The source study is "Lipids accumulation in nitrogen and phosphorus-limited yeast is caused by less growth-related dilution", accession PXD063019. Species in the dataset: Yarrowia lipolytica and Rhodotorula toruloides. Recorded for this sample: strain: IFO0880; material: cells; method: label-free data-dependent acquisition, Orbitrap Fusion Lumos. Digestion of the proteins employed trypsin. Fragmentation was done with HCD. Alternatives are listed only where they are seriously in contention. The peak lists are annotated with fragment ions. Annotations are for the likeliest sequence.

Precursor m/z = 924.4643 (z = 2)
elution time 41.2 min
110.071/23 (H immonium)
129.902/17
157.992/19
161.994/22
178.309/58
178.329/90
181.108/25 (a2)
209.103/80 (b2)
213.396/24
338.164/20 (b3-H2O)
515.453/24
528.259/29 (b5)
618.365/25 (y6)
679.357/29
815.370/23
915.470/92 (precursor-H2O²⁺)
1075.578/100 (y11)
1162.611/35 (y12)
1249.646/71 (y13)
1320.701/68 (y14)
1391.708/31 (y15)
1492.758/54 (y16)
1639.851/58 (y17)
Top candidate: HAFTAASSPSSSVASVSVR
Estimated confidence: 0.90
Other contenders: -
Formula: C78H126N24O28 | Error: -1.8 ppm | Bond coverage: 8 of 18 | Species: Rhodotorula toruloides | Precursor neutral mass: 1846.914 Da | Residues the ladder does not order: H1-A2, P9-V13, A14-R19